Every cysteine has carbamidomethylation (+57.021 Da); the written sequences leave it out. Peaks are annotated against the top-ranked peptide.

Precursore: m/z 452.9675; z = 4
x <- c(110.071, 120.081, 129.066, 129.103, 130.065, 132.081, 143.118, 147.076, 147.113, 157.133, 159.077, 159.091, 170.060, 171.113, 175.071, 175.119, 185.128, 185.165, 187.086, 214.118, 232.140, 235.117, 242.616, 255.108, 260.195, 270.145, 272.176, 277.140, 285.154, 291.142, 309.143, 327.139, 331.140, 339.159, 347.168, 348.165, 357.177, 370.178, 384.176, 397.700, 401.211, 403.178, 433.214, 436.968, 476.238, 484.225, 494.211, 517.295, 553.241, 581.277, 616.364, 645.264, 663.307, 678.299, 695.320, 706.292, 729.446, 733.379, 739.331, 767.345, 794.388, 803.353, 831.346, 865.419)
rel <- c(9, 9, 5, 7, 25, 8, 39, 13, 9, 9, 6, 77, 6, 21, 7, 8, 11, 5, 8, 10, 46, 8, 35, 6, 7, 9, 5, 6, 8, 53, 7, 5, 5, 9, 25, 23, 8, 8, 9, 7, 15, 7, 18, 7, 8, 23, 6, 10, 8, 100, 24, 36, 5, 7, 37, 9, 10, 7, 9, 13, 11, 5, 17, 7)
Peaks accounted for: 581.277 (y5+), 159.091 (imm. W), 291.142 (y5++), 232.140 (y2+), 143.118 (int(AV-CO)), 695.320 (y6+), 645.264 (b5+), 242.616 (y4++), 347.168 (y3+), 484.225 (y4+), 348.165 (y6++), 171.113 (int(AV)), 433.214 (y8++), 831.346 (b6+), 767.345 (b6-CH4SO+), 185.128 (int(IA)), 794.388 (y7+), 214.118 (int(VN)), 157.133 (int(IA-CO)), 339.159 (y6-H2O++), 110.071 (imm. H), 175.119 (y1+), 285.154 (int(AVN)), 235.117 (int(PH)), 865.419 (y8+), 678.299 (y6-NH3+), 436.968 (prec-CH4SO++++), 397.700 (y7++), 803.353 (a6+), 663.307 (b11++)
Proposed sequence: M[Oxidation]DRPEWIAVNPHDGR
Posterior probability: 0.99
Molecular formula: C77H117N25O24S | Intensity explained: 70% | Precursor neutral mass: 1807.841 Da

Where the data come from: Digest: trypsin. Spectra were recorded on Q Exactive using HCD fragmentation.